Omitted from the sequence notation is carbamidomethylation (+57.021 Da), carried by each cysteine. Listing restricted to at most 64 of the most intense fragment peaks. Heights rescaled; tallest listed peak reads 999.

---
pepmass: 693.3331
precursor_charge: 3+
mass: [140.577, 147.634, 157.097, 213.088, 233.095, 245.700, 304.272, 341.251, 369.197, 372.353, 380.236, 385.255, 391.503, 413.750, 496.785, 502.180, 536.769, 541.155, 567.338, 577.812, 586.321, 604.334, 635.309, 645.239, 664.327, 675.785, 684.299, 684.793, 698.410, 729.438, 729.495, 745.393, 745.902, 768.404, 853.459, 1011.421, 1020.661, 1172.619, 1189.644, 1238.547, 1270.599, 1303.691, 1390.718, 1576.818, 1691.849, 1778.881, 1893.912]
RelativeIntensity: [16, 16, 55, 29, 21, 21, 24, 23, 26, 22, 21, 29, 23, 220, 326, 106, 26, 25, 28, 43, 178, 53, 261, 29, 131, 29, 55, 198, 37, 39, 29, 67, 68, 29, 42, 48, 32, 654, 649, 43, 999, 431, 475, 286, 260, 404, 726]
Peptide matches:
#1 SPDSDSVSPGPQRPPPSSQR: very likely, 90%
Modified residues: none; Explained intensity: 41%; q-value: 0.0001; Protein match: Zinc finger RNA binding protein 2 (Zfr2, E9Q5M4); Protein positions: 130-149; Stretches of unproven order: P9-R13, P14-R20
Peak annotations: 157.097 [a2]; 502.180 [b5]; 664.327 [y19+++]; 745.393 [y14++]; 745.902 [y14++ M+1]; 768.404 [y7]; 1303.691 [y12]; 1390.718 [y13]; 1576.818 [y15]; 1691.849 [y16]; 1778.881 [y17]; 1893.912 [y18]

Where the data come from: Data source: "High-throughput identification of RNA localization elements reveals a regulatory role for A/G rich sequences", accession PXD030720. Sample organism: Mus musculus. Sample conditions: material: RNA pull-down eluate from differentiated neuronal cell lysate; extract: desthiobiotinylated RNA affinity purification. The digesting enzyme was trypsin. Data were collected on Q Exactive HF. The peak lists were processed by MaxQuant, which moves fragments of known charge to their 1+ m/z.